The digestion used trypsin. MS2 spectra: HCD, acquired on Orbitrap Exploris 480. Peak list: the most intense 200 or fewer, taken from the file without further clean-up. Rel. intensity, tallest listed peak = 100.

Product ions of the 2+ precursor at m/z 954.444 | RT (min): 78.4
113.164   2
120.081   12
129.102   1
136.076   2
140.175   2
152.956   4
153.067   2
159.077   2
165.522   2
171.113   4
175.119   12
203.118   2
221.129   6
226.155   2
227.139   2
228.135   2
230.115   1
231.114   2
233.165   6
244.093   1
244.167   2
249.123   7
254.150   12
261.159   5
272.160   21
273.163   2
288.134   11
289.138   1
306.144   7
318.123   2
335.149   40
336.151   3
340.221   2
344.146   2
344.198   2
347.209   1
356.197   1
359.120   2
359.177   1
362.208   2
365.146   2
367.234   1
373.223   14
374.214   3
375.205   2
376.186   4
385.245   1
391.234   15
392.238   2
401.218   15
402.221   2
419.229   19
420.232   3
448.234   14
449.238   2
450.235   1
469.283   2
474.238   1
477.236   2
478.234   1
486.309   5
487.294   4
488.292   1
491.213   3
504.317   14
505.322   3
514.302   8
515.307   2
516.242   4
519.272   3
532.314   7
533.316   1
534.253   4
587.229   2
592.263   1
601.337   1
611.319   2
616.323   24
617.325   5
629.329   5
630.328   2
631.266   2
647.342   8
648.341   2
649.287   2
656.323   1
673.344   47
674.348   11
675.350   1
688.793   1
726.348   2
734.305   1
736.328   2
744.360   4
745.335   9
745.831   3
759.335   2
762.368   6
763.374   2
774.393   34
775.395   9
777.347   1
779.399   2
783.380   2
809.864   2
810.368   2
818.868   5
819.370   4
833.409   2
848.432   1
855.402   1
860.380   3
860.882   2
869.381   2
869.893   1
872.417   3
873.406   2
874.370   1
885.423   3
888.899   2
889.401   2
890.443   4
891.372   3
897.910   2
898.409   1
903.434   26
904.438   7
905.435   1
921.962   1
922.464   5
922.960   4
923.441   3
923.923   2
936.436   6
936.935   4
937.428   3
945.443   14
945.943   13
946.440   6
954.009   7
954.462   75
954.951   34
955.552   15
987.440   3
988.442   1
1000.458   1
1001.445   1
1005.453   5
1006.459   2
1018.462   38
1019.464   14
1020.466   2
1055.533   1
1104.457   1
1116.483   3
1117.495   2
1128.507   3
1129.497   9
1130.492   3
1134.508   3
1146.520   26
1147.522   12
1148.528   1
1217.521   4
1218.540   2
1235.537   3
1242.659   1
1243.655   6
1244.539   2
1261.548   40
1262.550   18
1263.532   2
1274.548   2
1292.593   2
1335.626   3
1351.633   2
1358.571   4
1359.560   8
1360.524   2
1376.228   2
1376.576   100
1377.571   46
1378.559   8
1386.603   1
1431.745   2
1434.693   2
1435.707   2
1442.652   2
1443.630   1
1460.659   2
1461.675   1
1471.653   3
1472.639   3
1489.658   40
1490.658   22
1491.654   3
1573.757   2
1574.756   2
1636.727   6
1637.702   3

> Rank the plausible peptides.
LGTFLDDQDETGPAIC(+57.02)R (confidence 99%)

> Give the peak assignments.
y12+ at 1376.576, y6+ at 673.344, y12+ isotope at 1377.571, y11+ at 1261.548, y13+ at 1489.658, y2+ at 335.149, y9+ at 1018.462, y7+ at 774.393, y8+ at 903.434, y10+ at 1146.520, y5+ at 616.323, y13+ isotope at 1490.658, b3+ at 272.160, b4+ at 419.229, y11+ isotope at 1262.550, a4+ at 391.234, b4-H2O+ at 401.218, a5+ at 504.317, y9+ isotope at 1019.464, precursor-H2O++ at 945.443, y3+ at 448.234, precursor-H2O++ isotope at 945.943, y1+ at 175.119, b3-H2O+ at 254.150, Imm-F at 120.081, y10+ isotope at 1147.522, internal-GTF-H2O at 288.134, y6+ isotope at 674.348, y7+ isotope at 775.395, y13++ at 745.335, y10-NH3+ at 1129.497, b6+ at 647.342, b5-H2O+ at 514.302, y8+ isotope at 904.438, internal-TF at 249.123, b5+ at 532.314, internal-GTF at 306.144, internal-FL-CO at 233.165, precursor-H2O++ 2nd isotope at 946.440, y14+ at 1636.727, internal-TF-CO at 221.129, b7+ at 762.368, y14++ at 818.868, b6-H2O+ at 629.329, b9+ at 1005.453, y5+ isotope at 617.325, internal-FL at 261.159, b2+ at 171.113, y12-H2O+ at 1358.571, b7-H2O+ at 744.360, y14++ isotope at 819.370, b11-H2O+ at 1217.521, internal-FLD at 376.186, y13++ isotope at 745.831, b8-H2O+ at 872.417, y8-H2O+ at 885.423, y10-H2O+ at 1128.507, y15-H2O++ at 860.380, y13+ 2nd isotope at 1491.654, b4+ isotope at 420.232, y10-NH3+ isotope at 1130.492, y13-NH3+ at 1472.639, y2+ isotope at 336.151, y4+ at 519.272, a5+ isotope at 505.322, b9-H2O+ at 987.440, y13-H2O+ at 1471.653, internal-FLDD at 491.213, b10-H2O+ at 1116.483, b11+ at 1235.537, y13-H2O++ at 736.328, y15-H2O++ isotope at 860.882, b12-H2O+ at 1274.548, b14+ at 1460.659, b8-NH3+ at 873.406, internal-DDQ at 359.120, internal-TFL at 362.208, internal-TFLD at 477.236, a3+ at 244.167, y3+ isotope at 449.238, b6+ isotope at 648.341, internal-TF-H2O at 231.114, y16-H2O++ at 888.899, b3+ isotope at 273.163, internal-LDD at 344.146, a4+ isotope at 392.238, b7+ isotope at 763.374, y16++ at 897.910, y14-H2O++ isotope at 810.368, b10-H2O+ isotope at 1117.495, b9+ isotope at 1006.459, y16-H2O++ isotope at 889.401, b5-H2O+ isotope at 515.307, b4-H2O+ isotope at 402.221, y9+ 2nd isotope at 1020.466, y2-NH3+ at 318.123, internal-TFL-H2O at 344.198, internal-GT at 159.077, y14-H2O++ at 809.864, b14-H2O+ at 1442.652, b6-H2O+ isotope at 630.328, b14+ isotope at 1461.675, y12++ at 688.793, b9-H2O+ isotope at 988.442, y9-H2O+ at 1000.458, y8+ 2nd isotope at 905.435, internal-DQ at 244.093, b5+ isotope at 533.316, y6-NH3+ at 656.323, y10+ 2nd isotope at 1148.528, b14-NH3+ at 1443.630, internal-GTF-H2O isotope at 289.138, y16++ isotope at 898.409, y6+ 2nd isotope at 675.350

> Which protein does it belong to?
DNA-binding helix-turn-helix protein (HMPREF2531_03695, A0A139L1B9, Bacteroides intestinalis), residues 62 to 78; the same sequence is also encoded elsewhere (other genes: 2).

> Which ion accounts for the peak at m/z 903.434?
The peak at m/z 903.434 comes from y8+, that is, the last 8 residues (ETGPAICR), charge 1+.

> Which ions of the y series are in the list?
y1, y2, y3, y4, y5, y6, y7, y8, y9, y10, y11, y12, y13, y14 and y16.